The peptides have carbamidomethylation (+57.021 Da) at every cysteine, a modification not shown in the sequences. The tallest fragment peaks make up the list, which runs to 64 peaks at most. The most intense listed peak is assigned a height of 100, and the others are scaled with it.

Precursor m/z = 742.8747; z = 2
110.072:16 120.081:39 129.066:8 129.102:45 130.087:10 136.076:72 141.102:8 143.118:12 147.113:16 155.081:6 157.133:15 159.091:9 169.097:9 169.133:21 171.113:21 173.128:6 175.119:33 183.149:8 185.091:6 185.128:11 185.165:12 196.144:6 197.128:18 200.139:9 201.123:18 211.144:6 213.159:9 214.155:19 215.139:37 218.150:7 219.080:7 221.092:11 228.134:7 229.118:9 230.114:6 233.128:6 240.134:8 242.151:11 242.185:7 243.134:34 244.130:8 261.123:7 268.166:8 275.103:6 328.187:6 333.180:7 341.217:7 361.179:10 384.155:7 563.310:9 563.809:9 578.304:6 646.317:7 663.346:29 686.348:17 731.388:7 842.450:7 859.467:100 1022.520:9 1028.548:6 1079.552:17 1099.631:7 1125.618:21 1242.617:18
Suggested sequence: LEYGYPVPYVER - almost certain
Chemical formula: C71H101N15O20; Theoretical neutral mass: 1483.7347 Da; Explained intensity: 37%; Bonds covered: 5 of 11; Protein: NAD(P)-binding domain-containing protein (PANT1444_LOCUS4143, A0A7S0E5F8); Residues: 880-891; Observed mass: 1483.735 Da
Peak identities:
175.119 y1 +R
663.346 y5
859.467 y7 +PV
1079.552 y9 +GY
1242.617 y10 +Y
243.134 b2 +LE
646.317 y5-NH3
215.139 a2
384.155 YGY internal
136.076 imm Y

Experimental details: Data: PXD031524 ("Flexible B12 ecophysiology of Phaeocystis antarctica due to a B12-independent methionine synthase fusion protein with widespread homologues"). The biological source of the sample is Phaeocystis antarctica. Enzymatic digestion was performed using trypsin. Recorded on Q Exactive.